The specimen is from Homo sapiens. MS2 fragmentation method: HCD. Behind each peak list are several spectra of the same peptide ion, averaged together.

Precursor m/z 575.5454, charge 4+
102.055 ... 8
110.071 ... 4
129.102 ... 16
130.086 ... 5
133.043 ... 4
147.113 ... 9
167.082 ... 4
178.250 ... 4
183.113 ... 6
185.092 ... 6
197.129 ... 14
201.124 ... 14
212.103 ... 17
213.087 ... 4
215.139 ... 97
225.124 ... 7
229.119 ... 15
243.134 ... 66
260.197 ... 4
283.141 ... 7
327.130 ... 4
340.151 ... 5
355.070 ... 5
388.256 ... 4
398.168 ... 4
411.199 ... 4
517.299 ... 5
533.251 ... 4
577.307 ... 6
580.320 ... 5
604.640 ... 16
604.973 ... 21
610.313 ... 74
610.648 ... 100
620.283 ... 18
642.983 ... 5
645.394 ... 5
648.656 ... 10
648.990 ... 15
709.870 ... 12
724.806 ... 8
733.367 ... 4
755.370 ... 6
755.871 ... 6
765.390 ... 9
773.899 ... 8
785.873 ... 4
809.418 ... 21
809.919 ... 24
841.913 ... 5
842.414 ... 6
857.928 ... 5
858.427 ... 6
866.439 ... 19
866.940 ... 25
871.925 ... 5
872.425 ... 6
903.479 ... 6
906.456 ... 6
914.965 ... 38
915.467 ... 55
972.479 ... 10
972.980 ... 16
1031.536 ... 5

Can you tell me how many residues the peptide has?
Number of residues: 19.

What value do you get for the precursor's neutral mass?
2298.152 Da, found by subtracting 1.00728 from the m/z and multiplying the difference by 4.

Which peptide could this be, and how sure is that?
LEIDPNAQC(cam)VKQEEKEQIK (confident)

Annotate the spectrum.
imm E at 102.055; y1-H2O at 129.102; y1-NH3 at 130.086; imm C(cam) at 133.043; y1 at 147.113; int(DP-CO) at 185.092; int(ID-CO) at 201.124; int(PN) at 212.103; int(DP) at 213.087; a2 at 215.139; b2-H2O at 225.124; int(ID) at 229.119; b2 at 243.134; y2 at 260.197; int(PNA) at 283.141; int(DPN) at 327.130; y3 at 388.256; int(DPNA) at 398.168; int(PNAQ) at 411.199; y4 at 517.299; y9++ at 580.320; y15+++ at 610.313; y15+++ isotope at 610.648; y5 at 645.394; y16+++ at 648.656; y16+++ isotope at 648.990; y11++ at 709.870; y12-NH3++ at 765.390; y12++ at 773.899; y13++ at 809.418; y13++ isotope at 809.919; y14-NH3++ at 857.928; y14-NH3++ isotope at 858.427; y14++ at 866.439; y14++ isotope at 866.940; y7 at 903.479; y15-NH3++ at 906.456; y15++ at 914.965; y15++ isotope at 915.467; y16++ at 972.479; y16++ isotope at 972.980; y8 at 1031.536